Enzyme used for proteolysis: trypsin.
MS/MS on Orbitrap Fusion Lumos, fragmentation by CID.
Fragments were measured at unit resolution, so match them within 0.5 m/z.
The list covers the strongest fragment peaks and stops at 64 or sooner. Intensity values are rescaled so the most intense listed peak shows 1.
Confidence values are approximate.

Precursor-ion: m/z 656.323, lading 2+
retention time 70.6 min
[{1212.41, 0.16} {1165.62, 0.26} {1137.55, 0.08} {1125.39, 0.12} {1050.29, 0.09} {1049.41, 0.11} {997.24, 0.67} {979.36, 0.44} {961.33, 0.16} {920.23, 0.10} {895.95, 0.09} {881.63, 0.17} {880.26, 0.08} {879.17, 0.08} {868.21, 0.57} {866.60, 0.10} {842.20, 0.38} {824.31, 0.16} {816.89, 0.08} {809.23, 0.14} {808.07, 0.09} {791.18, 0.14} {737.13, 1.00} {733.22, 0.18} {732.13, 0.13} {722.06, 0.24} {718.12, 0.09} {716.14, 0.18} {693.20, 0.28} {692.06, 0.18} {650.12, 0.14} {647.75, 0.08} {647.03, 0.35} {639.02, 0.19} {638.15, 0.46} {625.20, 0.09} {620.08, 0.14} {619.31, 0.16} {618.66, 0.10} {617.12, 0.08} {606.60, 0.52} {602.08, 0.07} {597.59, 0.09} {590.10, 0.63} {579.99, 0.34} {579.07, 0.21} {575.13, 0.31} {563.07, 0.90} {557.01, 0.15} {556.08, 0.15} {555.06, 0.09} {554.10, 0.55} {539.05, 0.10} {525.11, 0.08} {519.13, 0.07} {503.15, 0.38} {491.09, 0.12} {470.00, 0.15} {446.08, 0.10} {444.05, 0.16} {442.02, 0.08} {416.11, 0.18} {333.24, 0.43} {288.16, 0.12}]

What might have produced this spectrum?
VSQEMFSGIWK
Probability correct: 99%
Other candidates: nothing close

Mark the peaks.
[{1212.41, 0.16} [y10] {1165.62, 0.26} [?] {1137.55, 0.08} [?] {1125.39, 0.12} [y9] {1050.29, 0.09} [?] {1049.41, 0.11} [?] {997.24, 0.67} [y8] {979.36, 0.44} [b9] {961.33, 0.16} [b9-18] {920.23, 0.10} [?] {895.95, 0.09} [?] {881.63, 0.17} [?] {880.26, 0.08} [?] {879.17, 0.08} [?] {868.21, 0.57} [y7] {866.60, 0.10} [?] {842.20, 0.38} [?] {824.31, 0.16} [?] {816.89, 0.08} [?] {809.23, 0.14} [b7] {808.07, 0.09} [?] {791.18, 0.14} [b7-18] {737.13, 1.00} [y6] {733.22, 0.18} [?] {732.13, 0.13} [?] {722.06, 0.24} [b6] {718.12, 0.09} [?] {716.14, 0.18} [?] {693.20, 0.28} [?] {692.06, 0.18} [?] {650.12, 0.14} [?] {647.75, 0.08} [?] {647.03, 0.35} [parent-18^2] {639.02, 0.19} [?] {638.15, 0.46} [?] {625.20, 0.09} [?] {620.08, 0.14} [?] {619.31, 0.16} [?] {618.66, 0.10} [?] {617.12, 0.08} [?] {606.60, 0.52} [y10^2] {602.08, 0.07} [?] {597.59, 0.09} [?] {590.10, 0.63} [y5] {579.99, 0.34} [?] {579.07, 0.21} [?] {575.13, 0.31} [b5] {563.07, 0.90} [y9^2] {557.01, 0.15} [b5-18] {556.08, 0.15} [?] {555.06, 0.09} [?] {554.10, 0.55} [?] {539.05, 0.10} [?] {525.11, 0.08} [?] {519.13, 0.07} [?] {503.15, 0.38} [y4] {491.09, 0.12} [?] {470.00, 0.15} [?] {446.08, 0.10} [y3] {444.05, 0.16} [b4] {442.02, 0.08} [?] {416.11, 0.18} [a4] {333.24, 0.43} [y2] {288.16, 0.12} [?]]

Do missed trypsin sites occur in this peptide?
No missed cleavages.

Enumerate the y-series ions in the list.
y2, y3, y4, y5, y6, y7, y8, y9 and y10.